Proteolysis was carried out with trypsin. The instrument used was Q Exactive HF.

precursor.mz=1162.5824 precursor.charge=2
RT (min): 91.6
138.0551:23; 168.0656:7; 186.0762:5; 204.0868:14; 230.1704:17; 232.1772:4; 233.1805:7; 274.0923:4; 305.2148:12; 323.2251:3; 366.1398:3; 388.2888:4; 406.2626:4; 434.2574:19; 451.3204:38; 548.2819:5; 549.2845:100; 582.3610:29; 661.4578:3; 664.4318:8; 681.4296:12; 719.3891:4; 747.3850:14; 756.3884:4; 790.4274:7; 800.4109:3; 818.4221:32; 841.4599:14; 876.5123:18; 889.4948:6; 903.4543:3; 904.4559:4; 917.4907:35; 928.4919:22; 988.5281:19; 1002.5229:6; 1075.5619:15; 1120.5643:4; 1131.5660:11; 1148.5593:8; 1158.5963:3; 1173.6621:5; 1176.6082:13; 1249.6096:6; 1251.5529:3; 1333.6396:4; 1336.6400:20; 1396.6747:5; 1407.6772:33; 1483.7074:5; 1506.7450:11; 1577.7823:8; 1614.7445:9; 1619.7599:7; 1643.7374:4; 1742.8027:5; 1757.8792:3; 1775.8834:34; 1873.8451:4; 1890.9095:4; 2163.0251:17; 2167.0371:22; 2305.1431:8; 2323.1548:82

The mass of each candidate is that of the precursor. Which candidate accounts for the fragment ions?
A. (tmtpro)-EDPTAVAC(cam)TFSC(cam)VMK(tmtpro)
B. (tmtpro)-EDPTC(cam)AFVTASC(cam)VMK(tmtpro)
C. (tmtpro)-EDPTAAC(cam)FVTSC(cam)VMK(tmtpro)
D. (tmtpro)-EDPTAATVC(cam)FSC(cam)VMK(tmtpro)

A. The b and y ions that match come to 26 for A, 16 for B, 18 for C and 20 for D.

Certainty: very high, 99%
Annotated peaks: whole tag = 305.2148; a1 = 406.2626; b1 = 434.2574; y1 = 451.3204; b2 = 549.2845; y2 = 582.3610; y3 = 681.4296; a4 = 719.3891; b4 = 747.3850; a5 = 790.4274; b5-H2O = 800.4109; b5 = 818.4221; y4 = 841.4599; a6 = 889.4948; b6 = 917.4907; y5 = 928.4919; b7 = 988.5281; y6 = 1075.5619; a8 = 1120.5643; b8 = 1148.5593; y7-H2O = 1158.5963; y7 = 1176.6082; b9 = 1249.6096; y8 = 1336.6400; b10 = 1396.6747; y9 = 1407.6772; b11 = 1483.7074; y10 = 1506.7450; y11 = 1577.7823; b12 = 1643.7374; b13 = 1742.8027; y13-H2O = 1757.8792; y13 = 1775.8834; b14 = 1873.8451; y14 = 1890.9095